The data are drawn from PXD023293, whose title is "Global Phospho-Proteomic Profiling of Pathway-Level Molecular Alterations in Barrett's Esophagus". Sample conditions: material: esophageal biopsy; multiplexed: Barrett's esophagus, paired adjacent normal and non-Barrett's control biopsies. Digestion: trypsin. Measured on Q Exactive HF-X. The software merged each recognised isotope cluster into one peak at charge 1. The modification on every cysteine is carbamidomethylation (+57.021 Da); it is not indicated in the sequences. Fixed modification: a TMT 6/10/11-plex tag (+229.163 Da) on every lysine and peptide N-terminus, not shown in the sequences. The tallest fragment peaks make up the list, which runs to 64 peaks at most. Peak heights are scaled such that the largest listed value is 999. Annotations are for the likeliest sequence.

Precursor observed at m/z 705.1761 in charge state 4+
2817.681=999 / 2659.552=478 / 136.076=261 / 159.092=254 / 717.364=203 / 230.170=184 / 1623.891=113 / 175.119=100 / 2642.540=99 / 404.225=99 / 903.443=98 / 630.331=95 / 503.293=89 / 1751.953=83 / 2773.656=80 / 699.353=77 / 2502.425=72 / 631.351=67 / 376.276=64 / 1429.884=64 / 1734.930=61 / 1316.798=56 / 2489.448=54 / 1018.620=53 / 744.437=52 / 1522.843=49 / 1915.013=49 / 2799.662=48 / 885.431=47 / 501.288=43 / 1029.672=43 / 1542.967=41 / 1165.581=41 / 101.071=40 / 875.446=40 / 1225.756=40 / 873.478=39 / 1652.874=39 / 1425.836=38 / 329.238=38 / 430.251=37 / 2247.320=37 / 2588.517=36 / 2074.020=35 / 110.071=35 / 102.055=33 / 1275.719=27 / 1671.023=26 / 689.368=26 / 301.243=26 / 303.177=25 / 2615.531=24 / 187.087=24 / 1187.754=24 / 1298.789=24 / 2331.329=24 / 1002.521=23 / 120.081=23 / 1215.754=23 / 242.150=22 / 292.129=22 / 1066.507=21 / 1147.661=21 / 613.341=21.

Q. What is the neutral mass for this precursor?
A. The m/z less the proton mass (1.00728), all multiplied by 4, is 2816.675 Da.

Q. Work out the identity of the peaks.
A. 101.071 is Q immonium, 102.055 is E immonium, 159.092 is W immonium, 175.119 is y_1, 230.170 is cleaved tag, 301.243 is a_1, 329.238 is b_1, 1018.620 is y_7, 1029.672 is b_5, 1147.661 is y_8, 1187.754 is a_6, 1215.754 is b_6, 1275.719 is y_9, 1298.789 is b_7-H2O, 1316.798 is b_7, 1429.884 is b_8, 1542.967 is b_9, 1671.023 is b_10, 2247.320 is y_15, 2489.448 is y_17, 2817.681 is precursor

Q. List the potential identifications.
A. VLETKWTLLQEQGTKTVR
Probability: 99%